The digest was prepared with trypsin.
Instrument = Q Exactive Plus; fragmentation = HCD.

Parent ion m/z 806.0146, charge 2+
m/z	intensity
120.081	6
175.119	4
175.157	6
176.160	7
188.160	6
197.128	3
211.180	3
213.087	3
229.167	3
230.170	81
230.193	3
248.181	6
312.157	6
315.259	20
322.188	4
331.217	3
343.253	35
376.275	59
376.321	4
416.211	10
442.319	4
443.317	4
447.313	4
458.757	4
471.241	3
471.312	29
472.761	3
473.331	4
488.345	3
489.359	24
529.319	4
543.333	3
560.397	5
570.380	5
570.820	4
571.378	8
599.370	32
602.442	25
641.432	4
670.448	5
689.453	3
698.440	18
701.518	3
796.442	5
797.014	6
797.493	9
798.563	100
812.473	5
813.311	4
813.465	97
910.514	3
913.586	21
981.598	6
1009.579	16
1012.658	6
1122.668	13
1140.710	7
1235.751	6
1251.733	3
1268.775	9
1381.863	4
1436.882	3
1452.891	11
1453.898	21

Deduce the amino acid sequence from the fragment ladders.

The precursor, m/z 806.0146 with charge state 2+, has neutral mass 1610.015 Da.

The y series is read from the C-terminus and starts from water plus a proton (19.018):
y1 376.275: +357.257 = K(+229.16)
y2 489.359: +113.084 = L/I
y3 602.442: +113.083 = L/I
y5 798.563: +196.121 = a gap that could be P + V
y6 913.586: +115.023 = D
y7 1012.658: +99.072 = V
y8 1140.710: +128.052 = Q
y9 1268.775: +128.065 = Q
Mass difference, last y ion to MH+: 342.25 = L/I with the terminal +229.16

We read the b series from the N-terminus, starting from a proton (1.007):
b1 343.253: +342.246 = L/I with the terminal +229.16
b2 471.312: +128.059 = Q
b3 599.370: +128.058 = Q
b4 698.440: +99.070 = V
b5 813.465: +115.025 = D
b6 910.514: +97.049 = P
b7 1009.579: +99.065 = V
b8 1122.668: +113.089 = L/I
b9 1235.751: +113.083 = L/I
From the end of the b ladder to the whole peptide (MH+, less water): 357.26 = K(+229.16)

The match is the peptide (+229.16)-LQQVDPVLLK(+229.16). Its calculated mass is 1610.017 Da. These steps cannot tell L from I.

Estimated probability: 99%
Ions assigned:
y1 376.28
y2 489.36
y3 602.44
y5 798.56
y6 913.59
y7 1012.66
y8 1140.71
y9 1268.78
b1 343.25
b2 471.31
b3 599.37
b4 698.44
b5 813.47
b6 910.51
b7 1009.58
b8 1122.67
b9 1235.75
b5-NH3 796.44
a1 315.26
a2 443.32
a3 571.38
a4 670.45
p-H2O++ 797.01
p-NH3++ 797.49
int PV 197.13
int DP 213.09
cleaved tag 230.17